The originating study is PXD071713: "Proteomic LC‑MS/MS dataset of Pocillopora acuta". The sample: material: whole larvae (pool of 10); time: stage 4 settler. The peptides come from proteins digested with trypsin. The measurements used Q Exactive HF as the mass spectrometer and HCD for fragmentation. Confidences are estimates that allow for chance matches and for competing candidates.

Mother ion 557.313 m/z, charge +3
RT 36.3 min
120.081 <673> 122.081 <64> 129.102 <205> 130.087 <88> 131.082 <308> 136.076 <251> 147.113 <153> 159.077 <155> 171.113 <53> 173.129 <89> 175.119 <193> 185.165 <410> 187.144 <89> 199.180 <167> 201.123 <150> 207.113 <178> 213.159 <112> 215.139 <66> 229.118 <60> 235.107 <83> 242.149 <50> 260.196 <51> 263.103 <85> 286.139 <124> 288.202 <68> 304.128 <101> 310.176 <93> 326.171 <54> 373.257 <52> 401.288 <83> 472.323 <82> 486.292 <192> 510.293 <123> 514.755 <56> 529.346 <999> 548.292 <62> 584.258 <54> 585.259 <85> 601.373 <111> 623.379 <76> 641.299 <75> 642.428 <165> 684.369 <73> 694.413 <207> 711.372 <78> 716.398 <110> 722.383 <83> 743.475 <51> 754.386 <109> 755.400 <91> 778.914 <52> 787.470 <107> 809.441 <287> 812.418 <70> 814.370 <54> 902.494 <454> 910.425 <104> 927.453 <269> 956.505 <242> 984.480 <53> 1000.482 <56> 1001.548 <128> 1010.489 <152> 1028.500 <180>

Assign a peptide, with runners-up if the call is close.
{"LLDRGEAGDTLGALLR": 0.99}

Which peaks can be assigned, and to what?
y5 (529.346); b9 (927.453); y1 (175.119); b10 (1028.500); a2 (199.180); y6 (642.428); b10-H2O (1010.489); b9-NH3 (910.425); b7 (755.400); y3 (401.288); y14^2 (722.383); y4 (472.323); b6 (684.369); b8 (812.418); y2 (288.202); b10^2 (514.755); y15^2 (778.914); y7 (743.475); LGA internal (242.149)

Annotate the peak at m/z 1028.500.
The identity of the m/z 1028.500 peak is b10: the first 10 residues (LLDRGEAGDT), charge 1+.